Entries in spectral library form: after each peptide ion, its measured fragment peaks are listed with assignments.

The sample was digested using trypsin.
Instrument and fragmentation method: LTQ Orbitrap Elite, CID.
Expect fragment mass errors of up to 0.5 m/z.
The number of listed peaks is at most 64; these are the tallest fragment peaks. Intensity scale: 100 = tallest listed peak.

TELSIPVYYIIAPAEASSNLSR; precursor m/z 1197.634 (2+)
526.31 / 3 = b5-H2O+
663.54 / 4 = y6+
705.54 / 3
734.53 / 4 = y7+
749.63 / 4
754.37 / 5
784.38 / 4
820.52 / 4
841.37 / 3
885.46 / 4 = b8-H2O+
886.45 / 3
904.70 / 4
917.34 / 3
921.98 / 3
925.91 / 8
926.61 / 5
931.43 / 3
965.66 / 5
983.10 / 4
1030.70 / 4
1031.53 / 100 = y10+
1032.59 / 43 = y10+ iso1
1048.61 / 6 = b9-H2O+
1050.80 / 5
1051.66 / 4
1066.60 / 3 = b9+
1082.89 / 4
1102.64 / 66 = y11+
1103.63 / 22 = y11+ iso1
1143.54 / 4
1145.53 / 5
1147.59 / 3
1161.61 / 7 = b10-H2O+
1163.76 / 4
1164.76 / 3
1165.76 / 3
1174.47 / 4
1180.36 / 9
1215.64 / 18 = y12+
1216.67 / 10 = y12+ iso1
1217.45 / 3
1232.83 / 12
1233.68 / 5
1274.62 / 5 = b11-H2O+
1275.77 / 4 = b11-H2O+ iso1
1317.94 / 4
1327.76 / 4
1328.74 / 16 = y13+
1329.74 / 10 = y13+ iso1
1336.24 / 4
1345.83 / 7 = b12-H2O+
1346.81 / 7 = b12-H2O+ iso1
1398.66 / 3
1481.79 / 3
1491.86 / 13 = y14+
1492.86 / 9 = y14+ iso1
1642.85 / 4 = b15-H2O+
1654.74 / 5 = y15+
1655.94 / 8
1704.31 / 3
1828.92 / 3
1850.91 / 38 = y17+
1851.87 / 42 = y17+ iso1
1852.71 / 3
Posterior probability: 99%

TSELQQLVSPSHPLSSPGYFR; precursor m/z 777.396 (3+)
413.27 / 1
431.22 / 3 = b4+
512.68 / 2
541.48 / 1
542.38 / 2
559.38 / 1
581.11 / 2 = y10++
612.51 / 2
624.56 / 2
639.48 / 2
669.53 / 3
673.04 / 47 = y12++
673.95 / 5
681.42 / 2
687.34 / 3 = b6+
689.66 / 1
707.61 / 2
716.63 / 100 = y13++
717.52 / 8
726.44 / 3 = y6+
738.68 / 1
756.22 / 2
756.84 / 3
757.52 / 4
759.55 / 3 = b14++
764.51 / 1
766.11 / 51 = y14++
766.93 / 8
767.54 / 1
782.73 / 1
793.50 / 1
798.46 / 1
800.47 / 4 = b7+
801.55 / 2 = b7+ iso1
813.45 / 3 = y7+
814.26 / 1 = y7+ iso1
822.63 / 25 = y15++
823.57 / 3
838.24 / 1
863.57 / 3
878.20 / 11
881.48 / 4 = b8-H2O+
882.61 / 3
886.74 / 30 = y16++
887.58 / 5
899.52 / 10 = b8+
900.56 / 5 = b8+ iso1
901.66 / 1
933.12 / 3
941.94 / 6
942.65 / 3
950.79 / 23 = y17++
951.77 / 3
968.69 / 3
986.59 / 6 = b9+
987.68 / 2 = b9+ iso1
990.45 / 2
1007.26 / 12 = y18++
1008.10 / 4
1023.67 / 7 = y9+
1024.71 / 2 = y9+ iso1
1071.87 / 6 = y19++
1072.61 / 3
1092.44 / 3
Posterior probability: 99%

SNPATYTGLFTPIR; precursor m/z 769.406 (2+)
385.24 / 13 = y3+
486.30 / 30 = y4+
598.43 / 5
599.39 / 4
616.20 / 13 = b6-H2O+
622.60 / 4
623.32 / 4
632.43 / 6
633.40 / 20 = y5+
634.32 / 5 = b6+
638.68 / 6
654.25 / 5
655.66 / 5
656.35 / 4
659.90 / 36 = y12-H2O++
661.56 / 4
668.89 / 100 = y12++
671.13 / 5
697.67 / 4
699.44 / 5
700.40 / 5
712.49 / 6
717.27 / 7 = b7-H2O+
718.41 / 5
725.57 / 8
734.67 / 4
735.48 / 10 = b7+
736.76 / 7
737.61 / 8
738.40 / 5
739.41 / 4
741.57 / 5
742.53 / 6
746.62 / 9 = y6+
747.62 / 6 = y6+ iso1
751.25 / 22
752.16 / 12
757.28 / 10
758.19 / 4
759.81 / 8
760.66 / 11 = precursor-H2O++
785.45 / 5 = y7-H2O+
803.53 / 24 = y7+
832.61 / 5
839.28 / 4
887.54 / 11 = y8-NH3+
903.61 / 5
904.52 / 26 = y8+
905.49 / 8 = b9+
938.49 / 5
945.57 / 4
953.48 / 5
955.46 / 8
956.51 / 5
963.63 / 5
1026.46 / 4
1034.63 / 13
1035.48 / 4
1052.41 / 14 = b10+
1067.54 / 19 = y9+
1135.57 / 8 = b11-H2O+
1153.62 / 9 = b11+
1168.64 / 14 = y10+
1336.83 / 5 = y12+
Posterior probability: 98%

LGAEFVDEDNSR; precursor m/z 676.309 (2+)
343.21 / 5 = a4+
376.20 / 8 = y3+
431.32 / 6
472.33 / 7
473.45 / 6
488.38 / 5
490.30 / 7 = a5+
491.29 / 20 = y4+
493.31 / 6
500.24 / 7 = b5-H2O+
504.30 / 6
518.32 / 12 = b5+
528.36 / 6
555.49 / 7
559.64 / 7
567.82 / 10
568.57 / 15
572.51 / 7
574.52 / 8
575.43 / 5
583.47 / 7
589.40 / 11 = a6+
591.30 / 5 = y10++
599.50 / 8
602.46 / 5
606.53 / 6
611.76 / 6
617.45 / 26 = b6+
618.58 / 5 = b6+ iso1
620.19 / 28 = y5+ or y11++
621.15 / 7
626.16 / 7
630.34 / 6
632.47 / 5
635.68 / 7
644.14 / 15
645.01 / 7
646.20 / 15
652.58 / 6
653.77 / 11
655.12 / 7
658.22 / 31
659.19 / 17
664.67 / 9
667.14 / 48 = precursor-H2O++
667.96 / 8
714.53 / 12
732.49 / 6 = b7+
735.37 / 100 = y6+
736.44 / 14 = y6+ iso1
745.48 / 14
746.59 / 7
822.36 / 5
834.43 / 71 = y7+
835.45 / 15 = y7+ iso1
848.49 / 6
858.44 / 7
879.68 / 8
906.21 / 15
981.52 / 60 = y8+
982.59 / 13 = y8+ iso1
1024.68 / 12
1025.73 / 6
1110.58 / 11 = y9+
Posterior probability: 99%